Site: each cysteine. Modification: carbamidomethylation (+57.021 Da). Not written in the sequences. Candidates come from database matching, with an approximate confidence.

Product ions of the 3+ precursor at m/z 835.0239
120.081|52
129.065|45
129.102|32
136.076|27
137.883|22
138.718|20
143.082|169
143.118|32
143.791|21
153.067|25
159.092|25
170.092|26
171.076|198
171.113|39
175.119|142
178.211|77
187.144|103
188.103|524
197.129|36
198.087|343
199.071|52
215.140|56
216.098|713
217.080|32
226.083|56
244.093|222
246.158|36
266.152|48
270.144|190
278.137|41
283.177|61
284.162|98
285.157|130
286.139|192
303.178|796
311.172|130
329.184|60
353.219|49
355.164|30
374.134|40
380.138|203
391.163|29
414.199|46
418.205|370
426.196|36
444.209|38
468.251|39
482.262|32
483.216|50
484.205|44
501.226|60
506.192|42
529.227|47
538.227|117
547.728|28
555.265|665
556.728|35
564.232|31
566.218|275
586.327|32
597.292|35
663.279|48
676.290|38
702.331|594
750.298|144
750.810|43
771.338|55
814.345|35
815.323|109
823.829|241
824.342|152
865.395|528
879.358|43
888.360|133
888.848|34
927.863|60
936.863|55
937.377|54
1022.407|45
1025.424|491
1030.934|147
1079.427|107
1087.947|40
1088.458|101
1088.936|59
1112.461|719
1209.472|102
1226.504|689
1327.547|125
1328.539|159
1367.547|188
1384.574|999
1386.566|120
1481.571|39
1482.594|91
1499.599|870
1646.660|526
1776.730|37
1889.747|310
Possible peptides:
- NTLDGLNEFDGTNSCYFHDGAR: 99%
PTMs: only the fixed ones; Calculated monoisotopic mass: 2502.0506 Da; Precursor error: -0.3 ppm; Matched intensity: 80%; Species: Trichoplusia ni; Observed mass: 2502.050 Da; Order not fixed by the main ion series: N1-T2
Assigned peaks:
175.119: y1
246.158: y2
303.178: y3
418.205: y4
555.265: y5
278.137: y5^2+
702.331: y6
865.395: y7
1025.424: y8
1112.461: y9
556.728: y9^2+
1226.504: y10
1327.547: y11
1384.574: y12
1499.599: y13
750.298: y13^2+
1646.660: y14
823.829: y14^2+
888.360: y15^2+
1889.747: y16
1087.947: y19^2+
216.098: b2
329.184: b3
444.209: b4
501.226: b5
547.728: y9-18^2+
1209.472: y10-17
1367.547: y12-17
1481.571: y13-18
815.323: y14-17^2+
879.358: y15-18^2+
936.863: y16-17^2+
1079.427: y19-17^2+
198.087: b2-18
199.071: b2-17
311.172: b3-18
426.196: b4-18
483.216: b5-18
484.205: b5-17
597.292: b6-17
188.103: a2
129.065: internal GA
143.118: internal GL-28
171.113: internal GL
187.144: internal TL-28
197.129: internal TL-18
215.140: internal TL
226.083: internal NE-18
244.093: internal NE
285.157: internal GLN
286.139: internal LDG
391.163: internal NEF
414.199: internal GLNE
506.192: internal NEFD
120.081: F immonium
136.076: Y immonium
1328.539: y11 isotope

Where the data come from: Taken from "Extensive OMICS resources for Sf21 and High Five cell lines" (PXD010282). Organisms in this study: Spodoptera frugiperda and Trichoplusia ni. Experimental condition: strain: High Five; material: cells; extract: tryptic peptides, high pH reversed-phase prefractionated; method: MaxQuant Andromeda peak list, HCD FTMS. Peptides were produced with trypsin as the protease. Note that fragments of known charge are reported as if singly charged.